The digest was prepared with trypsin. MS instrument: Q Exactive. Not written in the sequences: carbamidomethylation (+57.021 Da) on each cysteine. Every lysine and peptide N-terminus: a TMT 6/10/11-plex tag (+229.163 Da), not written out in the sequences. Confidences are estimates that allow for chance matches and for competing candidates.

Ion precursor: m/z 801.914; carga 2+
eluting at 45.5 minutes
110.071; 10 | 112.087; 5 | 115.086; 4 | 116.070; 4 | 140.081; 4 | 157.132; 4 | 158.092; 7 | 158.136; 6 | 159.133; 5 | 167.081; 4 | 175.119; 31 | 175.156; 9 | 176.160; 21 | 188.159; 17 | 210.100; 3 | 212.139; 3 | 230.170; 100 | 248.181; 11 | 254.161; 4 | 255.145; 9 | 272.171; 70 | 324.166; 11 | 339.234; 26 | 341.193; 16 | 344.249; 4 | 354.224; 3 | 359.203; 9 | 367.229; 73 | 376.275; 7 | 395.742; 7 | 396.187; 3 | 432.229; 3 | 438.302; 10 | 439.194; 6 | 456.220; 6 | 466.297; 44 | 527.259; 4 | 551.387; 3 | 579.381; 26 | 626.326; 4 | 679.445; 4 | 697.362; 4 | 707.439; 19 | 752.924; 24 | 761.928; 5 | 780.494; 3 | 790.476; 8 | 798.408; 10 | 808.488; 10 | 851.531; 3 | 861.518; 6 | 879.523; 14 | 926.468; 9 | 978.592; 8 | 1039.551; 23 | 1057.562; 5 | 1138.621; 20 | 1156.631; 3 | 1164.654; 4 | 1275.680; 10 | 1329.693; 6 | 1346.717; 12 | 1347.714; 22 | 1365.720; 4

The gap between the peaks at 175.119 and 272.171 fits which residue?
The peaks are 97.052 apart, matching proline (P) with residue mass 97.053.

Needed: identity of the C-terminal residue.
R = arginine.

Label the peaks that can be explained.
175.119,y1 +R
272.171,y2 +P
367.229,b1 +H
466.297,b2 +V
579.381,b3 +L
707.439,b4 +Q
808.488,b5 +T
879.523,b6 +A
978.592,b7 +V
1164.654,b9 +AD
158.092,y1-NH3
254.161,y2-H2O
255.145,y2-NH3
341.193,y3-H3PO4
456.220,y4-H3PO4
527.259,y5-H3PO4
626.326,y6-H3PO4
697.362,y7-H3PO4
798.408,y8-H3PO4
926.468,y9-H3PO4
1039.551,y10-H3PO4
1138.621,y11-H3PO4
790.476,b5-H2O
861.518,b6-H2O
339.234,a1
438.302,a2
551.387,a3
679.445,a4
780.494,a5
851.531,a6
752.924,prec-H3PO4++
110.071,immonium H
112.087,immonium R-NH3
230.170,whole tag

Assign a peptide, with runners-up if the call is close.
* HVLQTAVADS(+79.97)PR: very strong, 99%